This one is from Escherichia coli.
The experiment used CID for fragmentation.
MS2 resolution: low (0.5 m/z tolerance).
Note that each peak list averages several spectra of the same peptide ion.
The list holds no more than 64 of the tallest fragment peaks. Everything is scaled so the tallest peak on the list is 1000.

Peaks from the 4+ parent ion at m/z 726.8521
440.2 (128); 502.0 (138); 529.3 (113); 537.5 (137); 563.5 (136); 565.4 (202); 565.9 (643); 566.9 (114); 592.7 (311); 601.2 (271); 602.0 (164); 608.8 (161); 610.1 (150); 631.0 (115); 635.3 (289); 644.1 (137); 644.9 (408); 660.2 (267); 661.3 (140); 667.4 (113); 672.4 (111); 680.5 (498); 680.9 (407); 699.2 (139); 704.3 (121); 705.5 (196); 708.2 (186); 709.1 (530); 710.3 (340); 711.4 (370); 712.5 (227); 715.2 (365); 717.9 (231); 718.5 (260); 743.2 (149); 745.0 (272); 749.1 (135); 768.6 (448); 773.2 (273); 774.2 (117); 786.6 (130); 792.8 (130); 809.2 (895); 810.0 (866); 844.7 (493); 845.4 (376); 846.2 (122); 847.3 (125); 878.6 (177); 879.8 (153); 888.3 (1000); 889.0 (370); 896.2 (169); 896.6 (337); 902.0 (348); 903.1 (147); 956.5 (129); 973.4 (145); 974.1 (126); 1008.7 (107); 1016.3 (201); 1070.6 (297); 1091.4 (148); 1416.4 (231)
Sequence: SIEQAMLDAGLSAEEASAGAHAAMINFAK (very high)
Molecular formula: C123H198N34O43S2
Calculated monoisotopic mass: 2903.3793 Da
Share of listed intensity explained: 48%
Bond coverage: 14 of 28
Order not shown by the fragments: S1-I2, E3-A5, D8-A9, A13-E14, G19-A23, M24-K29
Marked peaks:
888.3,b8 or y18^2+
809.2,y16^2+ or b16^2+
565.9,y11^2+
709.1,b14^2+
680.5,y14^2+
844.7,y17^2+
644.9,y13^2+
711.4,y22^3+
902.0,y27^3+
592.7,y18^3+
773.2,b7 or b15^2+
745.0,y15^2+
601.2,y12^2+
660.2,b6
1416.4,b14
1016.3,b10
1091.4,b23^2+
973.4,y20^2+
661.3,b6 13C
749.1,y23^3+
792.8,y24^3+
440.2,b4-H2O
847.3,y8-H2O
529.3,b5